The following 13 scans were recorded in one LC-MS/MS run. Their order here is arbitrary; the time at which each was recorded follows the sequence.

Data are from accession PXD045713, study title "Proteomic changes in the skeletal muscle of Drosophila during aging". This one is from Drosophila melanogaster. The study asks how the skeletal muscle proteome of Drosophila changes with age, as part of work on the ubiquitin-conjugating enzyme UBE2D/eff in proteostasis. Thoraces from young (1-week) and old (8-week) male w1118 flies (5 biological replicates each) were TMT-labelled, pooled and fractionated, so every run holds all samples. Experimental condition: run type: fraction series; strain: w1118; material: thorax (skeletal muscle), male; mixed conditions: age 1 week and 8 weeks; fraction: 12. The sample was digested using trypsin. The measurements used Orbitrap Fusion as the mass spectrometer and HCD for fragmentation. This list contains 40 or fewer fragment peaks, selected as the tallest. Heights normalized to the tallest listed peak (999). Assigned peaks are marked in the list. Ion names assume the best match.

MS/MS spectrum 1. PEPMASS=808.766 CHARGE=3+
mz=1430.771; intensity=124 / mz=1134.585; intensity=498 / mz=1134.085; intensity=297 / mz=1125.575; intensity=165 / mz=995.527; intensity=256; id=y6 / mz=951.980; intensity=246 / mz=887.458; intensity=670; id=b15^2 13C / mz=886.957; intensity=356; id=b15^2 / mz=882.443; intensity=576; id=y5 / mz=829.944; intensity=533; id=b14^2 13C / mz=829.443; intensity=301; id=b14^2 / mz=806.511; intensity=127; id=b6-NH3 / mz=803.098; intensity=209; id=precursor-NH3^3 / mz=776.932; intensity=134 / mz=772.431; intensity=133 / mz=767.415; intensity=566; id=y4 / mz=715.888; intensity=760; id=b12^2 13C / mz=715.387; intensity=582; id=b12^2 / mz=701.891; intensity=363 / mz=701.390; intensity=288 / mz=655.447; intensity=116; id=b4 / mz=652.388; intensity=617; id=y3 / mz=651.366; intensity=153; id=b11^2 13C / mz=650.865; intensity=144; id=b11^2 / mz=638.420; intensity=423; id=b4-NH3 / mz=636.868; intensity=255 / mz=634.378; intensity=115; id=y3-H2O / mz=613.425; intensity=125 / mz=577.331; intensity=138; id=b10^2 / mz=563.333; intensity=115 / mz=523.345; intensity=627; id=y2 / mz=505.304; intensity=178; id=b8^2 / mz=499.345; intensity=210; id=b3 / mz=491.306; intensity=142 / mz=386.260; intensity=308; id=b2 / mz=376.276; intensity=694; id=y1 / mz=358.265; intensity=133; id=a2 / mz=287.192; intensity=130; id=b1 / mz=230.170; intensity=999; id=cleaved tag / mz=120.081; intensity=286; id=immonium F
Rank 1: (tmt)-GVIRPAGEGSFEIDDEFK(tmt)
ID confidence: firm
Eluted at 79.2 min

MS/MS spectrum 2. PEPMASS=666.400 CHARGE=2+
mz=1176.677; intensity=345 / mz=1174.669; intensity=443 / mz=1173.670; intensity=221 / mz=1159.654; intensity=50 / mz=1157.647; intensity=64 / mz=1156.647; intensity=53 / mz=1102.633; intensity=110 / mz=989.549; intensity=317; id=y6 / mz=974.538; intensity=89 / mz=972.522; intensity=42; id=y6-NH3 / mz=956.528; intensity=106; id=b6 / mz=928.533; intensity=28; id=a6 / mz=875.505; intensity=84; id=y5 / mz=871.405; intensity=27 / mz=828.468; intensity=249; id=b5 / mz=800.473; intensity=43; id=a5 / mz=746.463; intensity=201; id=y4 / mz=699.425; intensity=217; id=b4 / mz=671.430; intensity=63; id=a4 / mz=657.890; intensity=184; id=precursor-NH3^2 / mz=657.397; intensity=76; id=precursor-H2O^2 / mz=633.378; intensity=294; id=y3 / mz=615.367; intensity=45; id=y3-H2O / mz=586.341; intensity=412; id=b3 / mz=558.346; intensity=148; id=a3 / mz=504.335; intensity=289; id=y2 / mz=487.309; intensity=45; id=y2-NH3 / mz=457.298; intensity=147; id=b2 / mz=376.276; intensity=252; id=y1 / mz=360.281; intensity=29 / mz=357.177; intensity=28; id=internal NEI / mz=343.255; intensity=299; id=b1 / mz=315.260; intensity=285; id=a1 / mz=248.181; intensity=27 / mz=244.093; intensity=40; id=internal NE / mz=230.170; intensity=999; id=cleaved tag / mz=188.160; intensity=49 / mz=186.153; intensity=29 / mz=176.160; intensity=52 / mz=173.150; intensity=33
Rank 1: (tmt)-INEIEQK(tmt)
ID confidence: firm
Eluted at 46.3 min

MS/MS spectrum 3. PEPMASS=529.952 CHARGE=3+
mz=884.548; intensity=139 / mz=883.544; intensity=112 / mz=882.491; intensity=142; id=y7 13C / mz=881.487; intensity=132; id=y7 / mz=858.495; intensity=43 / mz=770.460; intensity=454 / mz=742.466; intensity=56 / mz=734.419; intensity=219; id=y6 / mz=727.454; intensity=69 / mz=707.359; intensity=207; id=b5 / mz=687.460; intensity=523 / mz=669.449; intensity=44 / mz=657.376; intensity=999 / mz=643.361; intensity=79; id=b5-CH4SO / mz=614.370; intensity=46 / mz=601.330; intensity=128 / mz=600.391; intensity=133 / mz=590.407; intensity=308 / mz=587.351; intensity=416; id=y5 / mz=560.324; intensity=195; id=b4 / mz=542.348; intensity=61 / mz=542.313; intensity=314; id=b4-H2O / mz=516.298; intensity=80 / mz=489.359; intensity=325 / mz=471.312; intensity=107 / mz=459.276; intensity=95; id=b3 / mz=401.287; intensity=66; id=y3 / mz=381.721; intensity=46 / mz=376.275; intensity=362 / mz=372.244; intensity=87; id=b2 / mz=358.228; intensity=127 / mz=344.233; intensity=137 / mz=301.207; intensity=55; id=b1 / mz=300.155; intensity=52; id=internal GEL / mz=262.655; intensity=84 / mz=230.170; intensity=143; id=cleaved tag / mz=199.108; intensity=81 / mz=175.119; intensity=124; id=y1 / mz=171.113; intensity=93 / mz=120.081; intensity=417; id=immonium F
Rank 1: (tmt)-AASTM(ox)FFGELLR
ID confidence: firm
Eluted at 113.3 min

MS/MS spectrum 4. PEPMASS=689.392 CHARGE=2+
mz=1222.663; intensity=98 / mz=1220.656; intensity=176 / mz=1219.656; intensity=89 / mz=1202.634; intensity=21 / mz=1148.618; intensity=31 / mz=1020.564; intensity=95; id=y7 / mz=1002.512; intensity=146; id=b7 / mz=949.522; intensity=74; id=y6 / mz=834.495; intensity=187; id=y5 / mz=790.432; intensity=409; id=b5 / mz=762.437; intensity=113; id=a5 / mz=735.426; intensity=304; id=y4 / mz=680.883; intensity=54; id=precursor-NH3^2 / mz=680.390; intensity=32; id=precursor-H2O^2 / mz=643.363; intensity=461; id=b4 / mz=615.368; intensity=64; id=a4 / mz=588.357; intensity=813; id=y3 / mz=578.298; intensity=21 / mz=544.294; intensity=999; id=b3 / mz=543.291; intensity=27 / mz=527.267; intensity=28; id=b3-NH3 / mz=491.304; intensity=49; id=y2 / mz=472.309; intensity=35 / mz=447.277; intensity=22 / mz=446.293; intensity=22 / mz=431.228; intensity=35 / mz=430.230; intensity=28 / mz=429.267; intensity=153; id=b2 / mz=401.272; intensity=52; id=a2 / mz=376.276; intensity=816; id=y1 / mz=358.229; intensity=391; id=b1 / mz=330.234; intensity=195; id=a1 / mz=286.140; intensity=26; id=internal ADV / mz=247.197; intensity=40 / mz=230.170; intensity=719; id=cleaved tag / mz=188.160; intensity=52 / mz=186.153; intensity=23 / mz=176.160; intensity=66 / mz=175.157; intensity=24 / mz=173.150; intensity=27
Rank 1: (tmt)-QADVFPDK(tmt)
ID confidence: firm
Eluted at 50.6 min

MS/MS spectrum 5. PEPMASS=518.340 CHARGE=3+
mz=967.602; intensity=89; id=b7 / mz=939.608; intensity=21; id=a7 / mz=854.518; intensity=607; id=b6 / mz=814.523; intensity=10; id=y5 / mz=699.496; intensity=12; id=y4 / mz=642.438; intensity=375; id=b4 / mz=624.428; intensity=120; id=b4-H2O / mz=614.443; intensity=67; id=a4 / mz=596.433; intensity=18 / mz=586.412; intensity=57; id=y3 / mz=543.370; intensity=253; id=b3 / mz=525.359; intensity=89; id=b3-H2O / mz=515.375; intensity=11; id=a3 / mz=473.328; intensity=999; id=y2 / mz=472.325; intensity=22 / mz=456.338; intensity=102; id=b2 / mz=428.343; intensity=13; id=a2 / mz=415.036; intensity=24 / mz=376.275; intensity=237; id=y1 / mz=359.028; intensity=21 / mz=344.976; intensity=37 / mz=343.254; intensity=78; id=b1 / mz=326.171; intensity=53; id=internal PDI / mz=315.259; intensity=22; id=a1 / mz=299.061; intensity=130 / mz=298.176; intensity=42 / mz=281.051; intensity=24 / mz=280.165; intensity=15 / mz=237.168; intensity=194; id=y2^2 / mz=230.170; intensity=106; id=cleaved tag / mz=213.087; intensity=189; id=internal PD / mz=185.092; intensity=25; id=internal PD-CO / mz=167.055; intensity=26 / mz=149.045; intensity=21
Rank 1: (tmt)-LISVPDILPK(tmt)
ID confidence: firm
Eluted at 124.3 min

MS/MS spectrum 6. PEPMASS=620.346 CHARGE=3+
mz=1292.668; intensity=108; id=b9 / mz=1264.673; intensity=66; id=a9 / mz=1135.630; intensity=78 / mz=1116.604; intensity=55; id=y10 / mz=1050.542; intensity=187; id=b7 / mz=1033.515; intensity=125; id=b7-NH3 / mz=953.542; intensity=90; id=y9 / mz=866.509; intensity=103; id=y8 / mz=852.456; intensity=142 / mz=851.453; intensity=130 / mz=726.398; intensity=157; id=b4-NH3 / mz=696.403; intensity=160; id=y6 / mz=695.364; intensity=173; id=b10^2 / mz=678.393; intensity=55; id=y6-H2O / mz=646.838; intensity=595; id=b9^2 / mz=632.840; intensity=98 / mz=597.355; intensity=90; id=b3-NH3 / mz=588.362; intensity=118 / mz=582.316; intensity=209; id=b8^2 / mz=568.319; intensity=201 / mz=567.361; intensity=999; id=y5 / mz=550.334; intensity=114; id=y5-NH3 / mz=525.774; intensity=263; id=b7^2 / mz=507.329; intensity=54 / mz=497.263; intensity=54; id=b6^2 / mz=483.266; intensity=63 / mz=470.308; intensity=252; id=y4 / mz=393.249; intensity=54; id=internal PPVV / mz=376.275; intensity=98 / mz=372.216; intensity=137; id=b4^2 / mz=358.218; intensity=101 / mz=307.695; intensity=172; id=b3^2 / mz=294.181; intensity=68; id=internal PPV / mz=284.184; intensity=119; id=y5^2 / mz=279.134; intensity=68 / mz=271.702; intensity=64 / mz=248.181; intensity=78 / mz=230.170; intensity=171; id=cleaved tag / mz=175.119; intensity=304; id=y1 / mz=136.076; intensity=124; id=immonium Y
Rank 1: (tmt)-LRDEYSGIEPPVVR
ID confidence: firm
Eluted at 58.4 min

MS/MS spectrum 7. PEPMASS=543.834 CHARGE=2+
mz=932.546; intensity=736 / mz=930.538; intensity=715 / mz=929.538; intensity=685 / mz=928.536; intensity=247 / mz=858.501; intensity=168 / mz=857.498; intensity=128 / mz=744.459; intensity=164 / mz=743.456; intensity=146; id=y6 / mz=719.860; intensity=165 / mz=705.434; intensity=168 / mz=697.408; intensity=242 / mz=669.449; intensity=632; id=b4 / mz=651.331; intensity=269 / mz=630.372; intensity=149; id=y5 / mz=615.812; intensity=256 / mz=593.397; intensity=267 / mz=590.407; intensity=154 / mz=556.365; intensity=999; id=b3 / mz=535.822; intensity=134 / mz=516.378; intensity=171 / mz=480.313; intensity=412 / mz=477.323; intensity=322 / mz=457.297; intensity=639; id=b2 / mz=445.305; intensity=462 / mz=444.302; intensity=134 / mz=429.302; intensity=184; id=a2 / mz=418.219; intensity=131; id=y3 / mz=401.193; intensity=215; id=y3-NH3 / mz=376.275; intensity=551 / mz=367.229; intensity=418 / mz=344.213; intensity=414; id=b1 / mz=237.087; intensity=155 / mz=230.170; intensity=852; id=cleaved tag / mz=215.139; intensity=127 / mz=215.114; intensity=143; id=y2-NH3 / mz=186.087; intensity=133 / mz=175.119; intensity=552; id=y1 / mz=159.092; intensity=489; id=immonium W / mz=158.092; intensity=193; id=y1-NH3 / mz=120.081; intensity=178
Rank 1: (tmt)-NLVIWGR
ID confidence: good
Eluted at 72.9 min

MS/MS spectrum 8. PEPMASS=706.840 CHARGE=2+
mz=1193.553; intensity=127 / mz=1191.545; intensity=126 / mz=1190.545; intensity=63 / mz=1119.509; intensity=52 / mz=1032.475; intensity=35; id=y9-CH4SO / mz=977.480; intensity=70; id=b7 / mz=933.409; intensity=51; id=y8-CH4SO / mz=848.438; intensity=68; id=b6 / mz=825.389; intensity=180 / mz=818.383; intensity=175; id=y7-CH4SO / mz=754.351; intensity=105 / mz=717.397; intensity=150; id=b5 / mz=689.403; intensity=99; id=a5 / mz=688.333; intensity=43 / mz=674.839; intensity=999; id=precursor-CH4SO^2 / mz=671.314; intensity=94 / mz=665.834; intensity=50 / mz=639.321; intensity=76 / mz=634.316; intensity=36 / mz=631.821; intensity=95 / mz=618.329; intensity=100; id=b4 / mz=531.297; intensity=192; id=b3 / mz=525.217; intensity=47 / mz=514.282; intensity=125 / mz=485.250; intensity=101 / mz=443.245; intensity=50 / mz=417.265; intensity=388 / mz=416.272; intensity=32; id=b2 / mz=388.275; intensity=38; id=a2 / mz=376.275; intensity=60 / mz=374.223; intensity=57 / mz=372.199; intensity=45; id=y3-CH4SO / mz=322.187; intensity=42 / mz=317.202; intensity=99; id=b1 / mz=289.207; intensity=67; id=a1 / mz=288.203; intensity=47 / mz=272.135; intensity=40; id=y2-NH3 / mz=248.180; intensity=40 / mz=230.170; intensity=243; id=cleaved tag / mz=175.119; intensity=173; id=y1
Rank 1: (tmt)-SVDSVMEM(ox)NR
ID confidence: firm
Eluted at 39.5 min

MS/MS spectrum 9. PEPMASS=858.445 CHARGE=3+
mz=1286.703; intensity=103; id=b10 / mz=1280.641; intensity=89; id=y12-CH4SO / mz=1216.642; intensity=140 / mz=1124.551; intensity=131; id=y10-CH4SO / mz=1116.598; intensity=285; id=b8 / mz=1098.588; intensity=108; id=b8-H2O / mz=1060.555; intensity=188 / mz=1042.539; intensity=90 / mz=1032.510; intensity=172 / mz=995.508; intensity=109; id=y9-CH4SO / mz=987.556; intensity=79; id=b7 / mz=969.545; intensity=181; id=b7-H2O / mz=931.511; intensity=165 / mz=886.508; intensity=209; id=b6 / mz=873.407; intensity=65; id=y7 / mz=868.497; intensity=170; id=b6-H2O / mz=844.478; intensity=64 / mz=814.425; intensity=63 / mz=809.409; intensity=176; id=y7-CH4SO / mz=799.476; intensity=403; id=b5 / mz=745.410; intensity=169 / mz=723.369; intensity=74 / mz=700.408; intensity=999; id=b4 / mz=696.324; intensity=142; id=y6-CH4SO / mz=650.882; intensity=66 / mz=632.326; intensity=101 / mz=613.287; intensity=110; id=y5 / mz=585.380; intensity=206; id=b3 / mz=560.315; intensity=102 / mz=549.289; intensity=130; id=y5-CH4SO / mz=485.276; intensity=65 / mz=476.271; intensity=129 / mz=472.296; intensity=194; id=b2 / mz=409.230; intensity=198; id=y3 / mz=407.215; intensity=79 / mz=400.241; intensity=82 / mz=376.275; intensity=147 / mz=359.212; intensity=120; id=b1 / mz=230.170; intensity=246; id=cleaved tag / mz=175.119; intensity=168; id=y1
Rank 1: (tmt)-EIIDVSTELGVESVIM(ox)GM(ox)PHR
ID confidence: firm
Eluted at 105.4 min

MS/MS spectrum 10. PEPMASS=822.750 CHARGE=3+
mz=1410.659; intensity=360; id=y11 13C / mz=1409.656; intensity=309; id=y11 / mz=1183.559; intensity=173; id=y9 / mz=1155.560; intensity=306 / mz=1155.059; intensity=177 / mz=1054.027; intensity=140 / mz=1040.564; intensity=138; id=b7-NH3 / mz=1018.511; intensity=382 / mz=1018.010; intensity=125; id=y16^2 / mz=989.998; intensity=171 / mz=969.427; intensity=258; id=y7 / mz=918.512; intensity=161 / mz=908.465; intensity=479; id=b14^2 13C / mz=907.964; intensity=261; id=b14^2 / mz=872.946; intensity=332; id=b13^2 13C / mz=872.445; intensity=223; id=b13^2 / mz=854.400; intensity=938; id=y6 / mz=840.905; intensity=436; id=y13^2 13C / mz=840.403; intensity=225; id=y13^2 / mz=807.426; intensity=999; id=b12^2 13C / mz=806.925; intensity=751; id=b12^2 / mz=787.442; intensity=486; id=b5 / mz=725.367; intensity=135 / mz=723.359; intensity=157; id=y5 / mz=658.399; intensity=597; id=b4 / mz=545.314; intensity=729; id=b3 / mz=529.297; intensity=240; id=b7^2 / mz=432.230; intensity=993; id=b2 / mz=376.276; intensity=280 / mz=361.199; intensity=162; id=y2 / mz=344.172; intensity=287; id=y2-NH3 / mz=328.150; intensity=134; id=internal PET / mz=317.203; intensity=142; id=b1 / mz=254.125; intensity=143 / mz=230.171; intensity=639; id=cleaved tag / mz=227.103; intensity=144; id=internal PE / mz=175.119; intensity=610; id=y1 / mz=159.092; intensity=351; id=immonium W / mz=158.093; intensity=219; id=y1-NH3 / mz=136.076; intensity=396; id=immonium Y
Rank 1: (tmt)-SDLIENRPETIDMAYQWR
ID confidence: firm
Eluted at 79.0 min

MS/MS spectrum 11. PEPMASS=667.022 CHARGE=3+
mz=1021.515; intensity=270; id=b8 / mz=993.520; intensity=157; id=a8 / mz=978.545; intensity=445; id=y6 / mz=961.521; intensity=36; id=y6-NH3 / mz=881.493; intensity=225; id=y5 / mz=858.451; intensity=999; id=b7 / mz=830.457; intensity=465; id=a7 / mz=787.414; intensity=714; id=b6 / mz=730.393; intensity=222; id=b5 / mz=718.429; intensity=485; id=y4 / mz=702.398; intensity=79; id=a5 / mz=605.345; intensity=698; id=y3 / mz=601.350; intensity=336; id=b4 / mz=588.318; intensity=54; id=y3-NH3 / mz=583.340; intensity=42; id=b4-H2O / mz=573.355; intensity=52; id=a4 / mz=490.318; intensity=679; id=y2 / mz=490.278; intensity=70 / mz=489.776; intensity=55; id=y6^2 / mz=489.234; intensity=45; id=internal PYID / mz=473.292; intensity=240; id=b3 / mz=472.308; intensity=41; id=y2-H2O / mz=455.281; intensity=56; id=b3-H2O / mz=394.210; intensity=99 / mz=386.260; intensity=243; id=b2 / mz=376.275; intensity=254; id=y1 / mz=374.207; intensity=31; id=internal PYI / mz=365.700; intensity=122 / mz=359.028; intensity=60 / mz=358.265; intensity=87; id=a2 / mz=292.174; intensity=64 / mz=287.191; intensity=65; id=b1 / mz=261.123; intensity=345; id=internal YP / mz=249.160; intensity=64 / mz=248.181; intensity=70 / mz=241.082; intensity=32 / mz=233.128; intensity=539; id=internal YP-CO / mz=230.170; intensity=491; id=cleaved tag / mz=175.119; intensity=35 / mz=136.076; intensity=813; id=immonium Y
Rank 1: (tmt)-GVSQEGAYPYIDNK(tmt)
ID confidence: firm
Eluted at 55.6 min

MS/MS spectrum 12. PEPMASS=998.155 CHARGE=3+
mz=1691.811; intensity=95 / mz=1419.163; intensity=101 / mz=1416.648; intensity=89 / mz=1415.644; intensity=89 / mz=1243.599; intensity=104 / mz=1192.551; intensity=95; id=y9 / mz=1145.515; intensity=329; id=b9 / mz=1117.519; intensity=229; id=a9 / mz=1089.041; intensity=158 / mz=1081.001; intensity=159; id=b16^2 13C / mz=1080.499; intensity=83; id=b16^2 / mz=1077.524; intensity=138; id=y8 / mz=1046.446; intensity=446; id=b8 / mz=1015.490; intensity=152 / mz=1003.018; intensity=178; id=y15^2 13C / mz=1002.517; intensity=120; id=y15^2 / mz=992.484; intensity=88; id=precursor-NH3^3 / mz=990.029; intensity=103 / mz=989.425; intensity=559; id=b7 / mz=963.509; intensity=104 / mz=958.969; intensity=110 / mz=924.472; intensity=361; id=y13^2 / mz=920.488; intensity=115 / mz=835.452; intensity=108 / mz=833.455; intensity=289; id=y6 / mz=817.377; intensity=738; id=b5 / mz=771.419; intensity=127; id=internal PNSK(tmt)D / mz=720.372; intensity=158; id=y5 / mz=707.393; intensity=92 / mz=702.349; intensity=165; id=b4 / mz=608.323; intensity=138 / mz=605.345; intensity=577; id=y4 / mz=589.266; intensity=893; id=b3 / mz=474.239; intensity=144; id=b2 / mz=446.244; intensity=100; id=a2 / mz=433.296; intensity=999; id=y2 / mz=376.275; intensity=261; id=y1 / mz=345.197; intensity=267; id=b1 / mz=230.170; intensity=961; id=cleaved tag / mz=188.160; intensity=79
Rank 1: (tmt)-DEDIDGDGVPNSK(tmt)DEDIDGDGK(tmt)
ID confidence: firm
Eluted at 45.2 min

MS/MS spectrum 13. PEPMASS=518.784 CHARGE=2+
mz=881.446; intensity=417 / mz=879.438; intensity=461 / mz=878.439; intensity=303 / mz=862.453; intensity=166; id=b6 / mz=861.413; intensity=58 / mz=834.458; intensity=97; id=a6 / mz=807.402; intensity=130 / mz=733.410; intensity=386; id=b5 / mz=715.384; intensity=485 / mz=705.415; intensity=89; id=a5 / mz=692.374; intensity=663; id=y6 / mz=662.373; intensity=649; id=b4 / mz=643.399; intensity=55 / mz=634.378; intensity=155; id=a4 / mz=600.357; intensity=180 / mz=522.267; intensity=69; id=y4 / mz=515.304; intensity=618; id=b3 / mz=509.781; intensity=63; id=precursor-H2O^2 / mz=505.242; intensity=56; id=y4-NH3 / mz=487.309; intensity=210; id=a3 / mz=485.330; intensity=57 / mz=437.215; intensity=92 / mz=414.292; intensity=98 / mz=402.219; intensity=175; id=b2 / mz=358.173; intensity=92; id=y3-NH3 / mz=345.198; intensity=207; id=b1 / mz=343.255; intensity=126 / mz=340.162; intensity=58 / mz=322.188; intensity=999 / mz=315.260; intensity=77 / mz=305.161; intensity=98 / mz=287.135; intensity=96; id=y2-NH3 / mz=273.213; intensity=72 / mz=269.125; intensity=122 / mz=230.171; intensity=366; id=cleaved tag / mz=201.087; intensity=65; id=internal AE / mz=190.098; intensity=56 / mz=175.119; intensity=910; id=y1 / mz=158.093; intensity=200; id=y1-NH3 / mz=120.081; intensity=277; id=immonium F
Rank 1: (tmt)-DGLFAER
ID confidence: good
Eluted at 44.4 min